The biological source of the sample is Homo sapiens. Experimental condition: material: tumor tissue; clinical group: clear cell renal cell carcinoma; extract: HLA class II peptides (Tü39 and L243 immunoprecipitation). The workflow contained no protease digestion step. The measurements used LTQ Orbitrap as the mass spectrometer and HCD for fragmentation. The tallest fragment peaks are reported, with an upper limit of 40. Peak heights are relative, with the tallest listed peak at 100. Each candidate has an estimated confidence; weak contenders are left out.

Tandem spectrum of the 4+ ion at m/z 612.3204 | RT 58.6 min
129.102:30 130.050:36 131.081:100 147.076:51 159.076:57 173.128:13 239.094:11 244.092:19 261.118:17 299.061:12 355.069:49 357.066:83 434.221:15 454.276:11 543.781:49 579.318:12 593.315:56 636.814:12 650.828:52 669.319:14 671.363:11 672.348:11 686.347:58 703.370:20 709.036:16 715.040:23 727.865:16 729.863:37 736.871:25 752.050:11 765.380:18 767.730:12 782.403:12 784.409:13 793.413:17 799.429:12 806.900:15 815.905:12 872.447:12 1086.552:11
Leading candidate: SAPSLRPKDYEVDATLKSLNNQ - good
Molecular formula: C105H172N30O37 | Calculated monoisotopic mass: 2445.2500 Da | Mass error: +1.0 ppm | Bond coverage: 8 of 21 | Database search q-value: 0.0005 | Protein: Collagen alpha-2(I) chain (COL1A2, P08123) | Location: 1124-1145 | Observed mass: 2445.252 Da
Ion assignments: 130.050 = y1-NH3, 131.081 = a2, 147.076 = y1, 159.076 = b2, 244.092 = y2-NH3, 261.118 = y2, 454.276 = internal PSLR, 672.348 = b12++, 686.347 = y6-NH3, 703.370 = y6, 729.863 = b13++, 765.380 = b14++, 799.429 = y7-NH3, 806.900 = b15-H2O++, 815.905 = b15++, 872.447 = b16++